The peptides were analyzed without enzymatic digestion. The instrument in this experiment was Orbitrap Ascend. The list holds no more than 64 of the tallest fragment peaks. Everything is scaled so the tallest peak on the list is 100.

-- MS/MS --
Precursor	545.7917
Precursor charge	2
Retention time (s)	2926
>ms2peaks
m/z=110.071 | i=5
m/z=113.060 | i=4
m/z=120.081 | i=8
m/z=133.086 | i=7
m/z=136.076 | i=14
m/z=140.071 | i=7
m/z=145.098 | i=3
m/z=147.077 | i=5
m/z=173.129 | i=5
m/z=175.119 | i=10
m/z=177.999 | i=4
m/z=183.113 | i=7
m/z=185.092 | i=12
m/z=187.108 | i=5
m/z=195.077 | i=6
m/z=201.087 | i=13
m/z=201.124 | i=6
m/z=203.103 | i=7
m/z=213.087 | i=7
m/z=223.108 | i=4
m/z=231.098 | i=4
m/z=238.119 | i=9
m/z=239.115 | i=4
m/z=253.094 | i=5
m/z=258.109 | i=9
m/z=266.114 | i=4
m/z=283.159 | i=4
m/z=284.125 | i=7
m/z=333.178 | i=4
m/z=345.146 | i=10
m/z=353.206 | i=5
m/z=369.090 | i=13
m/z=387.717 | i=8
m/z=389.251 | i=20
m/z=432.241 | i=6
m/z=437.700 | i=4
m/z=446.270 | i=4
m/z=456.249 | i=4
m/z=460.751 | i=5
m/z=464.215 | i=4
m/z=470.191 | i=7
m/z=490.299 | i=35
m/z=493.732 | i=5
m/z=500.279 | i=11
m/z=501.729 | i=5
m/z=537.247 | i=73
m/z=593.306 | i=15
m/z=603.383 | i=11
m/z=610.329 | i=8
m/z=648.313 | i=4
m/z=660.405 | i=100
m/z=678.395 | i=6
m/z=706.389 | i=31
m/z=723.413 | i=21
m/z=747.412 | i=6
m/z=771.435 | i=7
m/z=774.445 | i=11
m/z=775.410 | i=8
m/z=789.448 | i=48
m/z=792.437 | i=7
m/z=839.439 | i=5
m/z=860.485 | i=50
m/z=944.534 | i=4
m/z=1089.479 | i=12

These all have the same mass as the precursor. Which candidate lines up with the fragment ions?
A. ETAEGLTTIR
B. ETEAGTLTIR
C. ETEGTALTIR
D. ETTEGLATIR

Pick A, ETAEGLTTIR.

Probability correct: 0.99
Fragment assignments:
| m/z | ion |
|---|---|
| 175.119 | y1 |
| 201.087 | int. AE |
| 203.103 | a2 |
| 213.087 | b2-H2O |
| 231.098 | b2 |
| 258.109 | int. AEG |
| 284.125 | b3-H2O |
| 389.251 | y3 |
| 470.191 | b5-H2O |
| 490.299 | y4 |
| 603.383 | y5 |
| 660.405 | y6 |
| 771.435 | y7-H2O |
| 789.448 | y7 |
| 860.485 | y8 |